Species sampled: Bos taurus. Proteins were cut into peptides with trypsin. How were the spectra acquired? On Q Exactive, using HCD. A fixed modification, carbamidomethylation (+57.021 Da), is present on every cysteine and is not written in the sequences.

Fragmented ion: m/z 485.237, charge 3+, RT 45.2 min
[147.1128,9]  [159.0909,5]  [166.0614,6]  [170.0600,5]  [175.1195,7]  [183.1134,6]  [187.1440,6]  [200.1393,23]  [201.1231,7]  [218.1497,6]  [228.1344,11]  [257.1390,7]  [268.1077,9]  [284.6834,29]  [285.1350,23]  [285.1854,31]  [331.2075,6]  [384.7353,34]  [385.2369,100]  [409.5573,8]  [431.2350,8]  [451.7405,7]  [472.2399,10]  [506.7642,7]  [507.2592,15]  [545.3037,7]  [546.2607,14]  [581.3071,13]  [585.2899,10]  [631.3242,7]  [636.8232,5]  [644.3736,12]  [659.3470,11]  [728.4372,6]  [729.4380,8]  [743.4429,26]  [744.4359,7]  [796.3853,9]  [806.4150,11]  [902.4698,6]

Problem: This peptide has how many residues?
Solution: Number of residues: 12.

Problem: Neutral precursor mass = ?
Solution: Using (m/z − 1.00728) × 3, the mass is 1452.689 Da.

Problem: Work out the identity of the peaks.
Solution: 175.12 [y1], 431.24 [y4], 546.26 [y5], 659.35 [y6], 806.42 [y7], 472.24 [y8^2], 585.29 [y10^2], 285.14 [b2], 257.14 [a2]

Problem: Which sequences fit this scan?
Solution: FHPEHFLDAQGR (near certain)